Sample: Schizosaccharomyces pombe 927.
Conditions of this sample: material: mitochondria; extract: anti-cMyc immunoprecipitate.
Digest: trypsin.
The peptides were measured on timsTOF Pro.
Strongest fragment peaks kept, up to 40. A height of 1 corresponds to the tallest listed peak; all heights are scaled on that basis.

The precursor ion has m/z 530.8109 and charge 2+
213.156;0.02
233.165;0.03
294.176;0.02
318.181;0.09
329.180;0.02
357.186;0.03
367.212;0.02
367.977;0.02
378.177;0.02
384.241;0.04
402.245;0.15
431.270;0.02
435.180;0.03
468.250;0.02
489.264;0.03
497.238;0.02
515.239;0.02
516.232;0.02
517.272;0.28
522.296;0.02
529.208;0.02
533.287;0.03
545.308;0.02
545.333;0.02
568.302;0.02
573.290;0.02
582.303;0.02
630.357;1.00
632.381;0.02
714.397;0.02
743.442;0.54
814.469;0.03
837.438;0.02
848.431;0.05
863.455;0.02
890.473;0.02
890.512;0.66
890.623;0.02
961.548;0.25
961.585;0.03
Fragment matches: 318.181 b3 | 402.245 y3 | 431.270 b4 | 517.272 y4 | 522.296 precursor-NH3++ | 630.357 y5 | 743.442 y6 | 890.512 y7 | 961.548 y8
Likeliest peptide: VAFILDQVR, probability 0.99
Elemental formula: C49H81N13O13 | Theoretical neutral mass: 1059.6077 Da | Bonds covered: 6 of 8 | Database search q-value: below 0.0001 | From protein: 26S proteasome regulatory subunit rpn501 (rpn501, P0CU17) | Organism: Schizosaccharomyces pombe | Residues whose order the peaks leave open: Q7-R9